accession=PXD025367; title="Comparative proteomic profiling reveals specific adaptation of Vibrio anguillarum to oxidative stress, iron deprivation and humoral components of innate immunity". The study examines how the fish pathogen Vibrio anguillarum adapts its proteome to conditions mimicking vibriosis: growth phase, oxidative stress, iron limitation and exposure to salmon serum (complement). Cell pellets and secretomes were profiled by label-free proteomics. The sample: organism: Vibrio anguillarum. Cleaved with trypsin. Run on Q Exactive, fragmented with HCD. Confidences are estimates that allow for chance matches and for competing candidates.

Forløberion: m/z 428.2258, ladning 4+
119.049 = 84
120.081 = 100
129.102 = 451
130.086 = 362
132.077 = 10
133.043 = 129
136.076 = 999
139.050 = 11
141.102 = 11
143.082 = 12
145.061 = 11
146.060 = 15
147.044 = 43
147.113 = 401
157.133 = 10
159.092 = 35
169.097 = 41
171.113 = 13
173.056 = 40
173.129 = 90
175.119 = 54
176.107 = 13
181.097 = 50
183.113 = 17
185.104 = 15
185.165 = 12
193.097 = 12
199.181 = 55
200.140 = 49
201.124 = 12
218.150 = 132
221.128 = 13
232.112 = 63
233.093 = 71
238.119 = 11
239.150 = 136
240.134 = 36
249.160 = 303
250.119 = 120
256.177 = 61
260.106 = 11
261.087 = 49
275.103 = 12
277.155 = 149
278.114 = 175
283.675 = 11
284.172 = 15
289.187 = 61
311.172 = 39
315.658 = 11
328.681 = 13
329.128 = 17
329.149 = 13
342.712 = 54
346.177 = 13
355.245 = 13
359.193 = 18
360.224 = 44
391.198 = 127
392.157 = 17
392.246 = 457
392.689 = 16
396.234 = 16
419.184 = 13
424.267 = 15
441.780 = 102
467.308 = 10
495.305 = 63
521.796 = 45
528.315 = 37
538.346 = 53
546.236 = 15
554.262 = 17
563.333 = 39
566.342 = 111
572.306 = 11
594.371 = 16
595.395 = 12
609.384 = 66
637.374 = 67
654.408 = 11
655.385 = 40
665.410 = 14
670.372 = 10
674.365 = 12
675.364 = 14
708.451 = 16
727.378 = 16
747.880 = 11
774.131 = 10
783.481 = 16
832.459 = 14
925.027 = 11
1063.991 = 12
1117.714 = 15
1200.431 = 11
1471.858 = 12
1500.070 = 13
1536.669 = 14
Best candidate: LYNYNC[+57.0215]VVRPAAAAK 99%
Mods: carbamidomethylation on C6; Calculated mass: 1708.8719 Da; Mass error: +1.3 ppm; Precursor neutral mass: 1708.874 Da; Order not fixed by the main ion series: L1-Y2, P10-A11
Annotation:
129.102 y1-H2O
130.086 y1-NH3
133.043 immonium C(cam)
136.076 immonium Y
141.102 internal PA-CO
143.082 internal AA
147.113 y1
169.097 internal PA
200.140 y2-H2O
201.124 y2-NH3
218.150 y2
232.112 internal C[+57.0215]V-CO
240.134 internal PAA
249.160 a2
250.119 internal YN-CO
256.177 internal VR
260.106 internal C[+57.0215]V
277.155 b2
278.114 internal YN
289.187 y3
311.172 internal PAAA
342.712 y7²⁺
355.245 internal VVR
360.224 y4
391.198 b3
392.157 internal NYN
392.246 y8²⁺
396.234 internal RPAA
424.267 internal VRPA
441.780 y9²⁺
521.796 y10²⁺
528.315 y6
554.262 b4
783.481 y8